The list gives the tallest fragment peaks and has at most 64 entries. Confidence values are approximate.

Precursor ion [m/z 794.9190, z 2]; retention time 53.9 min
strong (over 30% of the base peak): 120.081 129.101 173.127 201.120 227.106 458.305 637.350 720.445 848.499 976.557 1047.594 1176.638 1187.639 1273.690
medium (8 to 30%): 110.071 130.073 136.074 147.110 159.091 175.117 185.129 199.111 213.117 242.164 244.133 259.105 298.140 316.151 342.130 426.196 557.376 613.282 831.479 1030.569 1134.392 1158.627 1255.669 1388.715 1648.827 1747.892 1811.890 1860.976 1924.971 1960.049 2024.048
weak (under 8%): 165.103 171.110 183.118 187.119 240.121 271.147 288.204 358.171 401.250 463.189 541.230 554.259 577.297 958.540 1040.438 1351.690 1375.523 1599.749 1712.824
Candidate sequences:
  SLDPEAQQYVGLLR, high
Chemical formula: C70H113N19O23
Precursor mass error: -1.4 ppm
Intensity explained: 59%
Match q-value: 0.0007
Cleavage: one end was not made by the enzyme
Order taken from the database: S1-L2, G11-L12
Fragment ions: 136.074 -> Imm-Y; 173.127 -> a2; 175.117 -> y1; 201.120 -> b2; 288.204 -> y2; 298.140 -> b3-18; 316.151 -> b3; 342.130 -> int(DPE); 426.196 -> int(PEAQ); 458.305 -> y4; 554.259 -> int(PEAQQ); 557.376 -> y5; 613.282 -> b6; 637.350 -> y11(2+); 720.445 -> y6; 831.479 -> y7-17; 848.499 -> y7; 976.557 -> y8; 1030.569 -> y9-17; 1047.594 -> y9; 1158.627 -> y10-18; 1176.638 -> y10; 1255.669 -> y11-18; 1273.690 -> y11; 1388.715 -> y12

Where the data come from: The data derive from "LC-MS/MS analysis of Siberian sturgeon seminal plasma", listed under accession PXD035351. The sample was sourced from Acipenser baerii. Proteomic characterisation of seminal plasma from mature male Siberian sturgeon after hormone-induced spermiation, combining gel-free LC-MS/MS with 2DE and blue native/SDS-PAGE. There are no experimental groups; six males were sampled and each sample was acquired over several MS1 scan ranges. The sample: material: seminal plasma; treatment: LH-RH injection. Enzymatic digestion was performed using trypsin. Mass spectrometer used: Orbitrap Exploris 480.